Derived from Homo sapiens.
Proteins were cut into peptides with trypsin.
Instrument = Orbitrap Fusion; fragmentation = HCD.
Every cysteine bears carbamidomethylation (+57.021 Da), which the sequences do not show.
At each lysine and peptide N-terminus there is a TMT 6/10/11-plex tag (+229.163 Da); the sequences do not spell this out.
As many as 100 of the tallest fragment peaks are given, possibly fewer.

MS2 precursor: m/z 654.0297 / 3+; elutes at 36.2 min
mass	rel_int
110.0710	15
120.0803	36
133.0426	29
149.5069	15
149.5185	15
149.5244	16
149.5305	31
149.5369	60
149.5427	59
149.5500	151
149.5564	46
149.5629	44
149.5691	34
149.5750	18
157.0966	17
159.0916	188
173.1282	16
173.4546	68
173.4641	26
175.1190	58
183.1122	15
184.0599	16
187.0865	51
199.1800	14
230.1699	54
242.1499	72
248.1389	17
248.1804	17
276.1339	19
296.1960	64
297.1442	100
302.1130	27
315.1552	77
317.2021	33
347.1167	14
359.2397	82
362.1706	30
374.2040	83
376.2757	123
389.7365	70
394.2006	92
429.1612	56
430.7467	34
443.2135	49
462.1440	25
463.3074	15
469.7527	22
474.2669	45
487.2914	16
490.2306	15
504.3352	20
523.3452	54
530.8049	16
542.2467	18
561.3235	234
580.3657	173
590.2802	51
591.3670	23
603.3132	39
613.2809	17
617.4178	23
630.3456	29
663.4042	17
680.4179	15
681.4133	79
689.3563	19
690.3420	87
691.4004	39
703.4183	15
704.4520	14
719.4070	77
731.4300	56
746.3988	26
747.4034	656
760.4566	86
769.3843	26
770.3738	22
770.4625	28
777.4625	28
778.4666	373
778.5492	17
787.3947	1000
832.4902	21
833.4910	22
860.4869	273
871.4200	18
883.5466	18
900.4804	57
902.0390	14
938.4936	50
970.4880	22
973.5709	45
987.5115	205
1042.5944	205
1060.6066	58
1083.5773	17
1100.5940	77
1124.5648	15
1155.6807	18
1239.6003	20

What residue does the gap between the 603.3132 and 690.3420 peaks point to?
Here the gap is 87.0288, a match for serine (S) with its residue mass of 87.0320.

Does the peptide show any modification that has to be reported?
The answer is no.

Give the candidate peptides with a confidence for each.
SPFWILSIPSEDIAR, confident

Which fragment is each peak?
| m/z | ion |
|---|---|
| 120.0803 | Imm-F |
| 159.0916 | Imm-W |
| 175.1190 | y1 |
| 230.1699 | whole tag |
| 317.2021 | b1 |
| 359.2397 | y3 |
| 394.2006 | y7^2+ |
| 429.1612 | int PSED |
| 474.2669 | y4 |
| 542.2467 | int PSEDI |
| 561.3235 | b3 |
| 603.3132 | y5 |
| 613.2809 | int PSEDIA |
| 690.3420 | y6 |
| 719.4070 | a4 |
| 747.4034 | b4 |
| 769.3843 | y7-H2O |
| 770.3738 | y7-NH3 |
| 787.3947 | y7 |
| 832.4902 | a5 |
| 833.4910 | a5 M+1 |
| 860.4869 | b5 |
| 900.4804 | y8 |
| 970.4880 | y9-NH3 |
| 973.5709 | b6 |
| 987.5115 | y9 |
| 1042.5944 | b7-H2O |
| 1060.6066 | b7 |
| 1083.5773 | y10-NH3 |
| 1100.5940 | y10 |
| 1155.6807 | b8-H2O |

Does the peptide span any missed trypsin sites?
It has none.